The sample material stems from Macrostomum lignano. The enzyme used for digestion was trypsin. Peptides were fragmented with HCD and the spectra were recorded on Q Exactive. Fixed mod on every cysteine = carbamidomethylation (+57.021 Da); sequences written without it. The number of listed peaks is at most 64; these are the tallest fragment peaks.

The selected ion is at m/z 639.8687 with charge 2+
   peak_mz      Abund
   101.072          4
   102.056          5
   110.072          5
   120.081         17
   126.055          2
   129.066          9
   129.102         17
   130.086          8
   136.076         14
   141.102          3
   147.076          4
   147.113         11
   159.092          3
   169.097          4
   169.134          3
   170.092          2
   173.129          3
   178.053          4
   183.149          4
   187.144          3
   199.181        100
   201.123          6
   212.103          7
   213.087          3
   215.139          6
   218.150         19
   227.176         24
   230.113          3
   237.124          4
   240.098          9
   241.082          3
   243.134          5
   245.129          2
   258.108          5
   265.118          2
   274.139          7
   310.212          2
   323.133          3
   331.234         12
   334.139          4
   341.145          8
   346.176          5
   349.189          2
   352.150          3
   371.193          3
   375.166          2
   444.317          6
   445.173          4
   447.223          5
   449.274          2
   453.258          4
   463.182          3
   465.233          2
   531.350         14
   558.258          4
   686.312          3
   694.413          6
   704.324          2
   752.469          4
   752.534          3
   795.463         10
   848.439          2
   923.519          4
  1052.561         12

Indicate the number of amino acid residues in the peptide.
Peptide length = 11 residues.

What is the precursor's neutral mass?
1277.723 Da = 2 × (m/z − 1.00728).

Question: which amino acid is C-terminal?
The residue is lysine (K).

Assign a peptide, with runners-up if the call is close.
LIEQTYSLIAK (high, 99%)

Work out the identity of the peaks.
imm. Q	101.072
imm. E	102.056
y1-H2O+	129.102
y1-NH3+	130.086
imm. Y	136.076
y1+	147.113
a2+	199.181
y2-NH3+	201.123
QT-H2O internal	212.103
IE-CO internal	215.139
y2+	218.150
b2+	227.176
QT internal	230.113
TY-CO internal	237.124
EQ-H2O internal	240.098
IE internal	243.134
EQ internal	258.108
TY internal	265.118
y3+	331.234
TYS-H2O internal	334.139
TYS internal	352.150
IEQ internal	371.193
y4+	444.317
y8-H2O++	453.258
TYSL internal	465.233
y5+	531.350
y6+	694.413
y7+	795.463
y8+	923.519
y9+	1052.561

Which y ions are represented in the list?
y1, y2, y3, y4, y5, y6, y7, y8 and y9.

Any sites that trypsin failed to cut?
There are none.

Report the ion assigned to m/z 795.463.
The ion at m/z 795.463 is y7+, corresponding to the last 7 residues (TYSLIAK), charge 1+.